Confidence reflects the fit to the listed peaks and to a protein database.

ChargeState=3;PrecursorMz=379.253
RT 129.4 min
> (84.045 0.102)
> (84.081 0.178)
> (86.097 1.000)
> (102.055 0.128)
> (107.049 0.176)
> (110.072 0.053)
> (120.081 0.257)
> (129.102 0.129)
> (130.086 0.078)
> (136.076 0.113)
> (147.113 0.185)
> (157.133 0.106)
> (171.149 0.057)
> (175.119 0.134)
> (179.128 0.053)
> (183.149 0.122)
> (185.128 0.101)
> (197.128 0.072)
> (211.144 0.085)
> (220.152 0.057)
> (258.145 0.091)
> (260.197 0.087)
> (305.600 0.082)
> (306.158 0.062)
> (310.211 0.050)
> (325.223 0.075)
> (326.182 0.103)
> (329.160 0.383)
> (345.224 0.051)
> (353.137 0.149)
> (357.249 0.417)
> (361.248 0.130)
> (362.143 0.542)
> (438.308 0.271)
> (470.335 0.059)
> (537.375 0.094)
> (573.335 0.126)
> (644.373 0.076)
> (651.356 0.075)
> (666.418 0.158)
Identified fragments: 147.113 = y1 +K; 260.197 = y2 +L; 357.249 = y3 +P; 179.128 = y3^2; 470.335 = y4 +I; 325.223 = b3 +KPV; 438.308 = b4 +L; 537.375 = b5 +V; 666.418 = b6 +E; 129.102 = y1-H2O; 130.086 = y1-NH3; 211.144 = b4-NH3^2; 197.128 = internal PV; 310.211 = internal PVL; 84.045 = imm E-H2O; 84.081 = imm K-NH3; 86.097 = imm L/I; 102.055 = imm E
ID: KPVLVEIPLK (very strong)
Molecular formula: C55H98N12O13 | Calculated mass: 1134.7376 Da | Order taken from the database: K1-V3

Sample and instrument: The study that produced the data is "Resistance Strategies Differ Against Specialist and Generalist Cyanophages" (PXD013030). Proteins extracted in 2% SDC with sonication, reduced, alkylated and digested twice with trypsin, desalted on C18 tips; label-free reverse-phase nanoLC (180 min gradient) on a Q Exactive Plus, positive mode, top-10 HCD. Sample conditions: organism: Synechococcus; treatment: cyanophage infection. Proteins were cut into peptides with trypsin. Peptides were fragmented with HCD.